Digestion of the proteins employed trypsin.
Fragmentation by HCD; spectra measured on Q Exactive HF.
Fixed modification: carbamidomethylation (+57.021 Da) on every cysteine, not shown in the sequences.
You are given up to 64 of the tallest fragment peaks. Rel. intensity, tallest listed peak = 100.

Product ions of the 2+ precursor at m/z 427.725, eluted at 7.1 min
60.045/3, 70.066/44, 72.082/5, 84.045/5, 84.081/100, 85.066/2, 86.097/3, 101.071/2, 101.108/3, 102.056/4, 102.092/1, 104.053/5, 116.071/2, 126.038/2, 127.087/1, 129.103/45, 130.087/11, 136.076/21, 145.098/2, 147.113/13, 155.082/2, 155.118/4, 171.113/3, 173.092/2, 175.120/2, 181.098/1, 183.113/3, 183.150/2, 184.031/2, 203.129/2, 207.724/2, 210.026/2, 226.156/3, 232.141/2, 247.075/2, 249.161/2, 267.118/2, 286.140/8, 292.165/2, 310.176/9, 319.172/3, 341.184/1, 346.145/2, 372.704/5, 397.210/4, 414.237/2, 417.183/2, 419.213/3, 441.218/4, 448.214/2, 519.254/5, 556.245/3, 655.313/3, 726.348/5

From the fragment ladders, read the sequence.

The precursor's neutral mass is 853.435 Da, given m/z 427.725 and charge 2+.

y series, C-terminal residue first, counted from water plus a proton (19.018):
y1 147.113: +128.095 = K
y2 310.176: +163.063 = Y
y3 441.218: +131.042 = M
y4 556.245: +115.027 = D
y5 655.313: +99.068 = V
y6 726.348: +71.035 = A
Whole peptide (MH+) minus the last y ion: 128.09 = K

The spectrum matches KAVDMYK, whose calculated mass is 853.437 Da.

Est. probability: 99%
Peak annotations: imm. K-NH3 at 84.081; y1-H2O at 129.103; imm. Y at 136.076; y1 at 147.113; y1-NH3 at 130.087; y2 at 310.176; internal-AVD at 286.140; imm. V at 72.082; y6 at 726.348; imm. M at 104.053; y3 at 441.218; b4-NH3 at 397.210; a1 at 101.108; b2-NH3 at 183.113; y5 at 655.313; y4 at 556.245; precursor-NH3(2+) at 419.213; b4 at 414.237; internal-VDM at 346.145; y2-H2O at 292.165; internal-AVDM at 417.183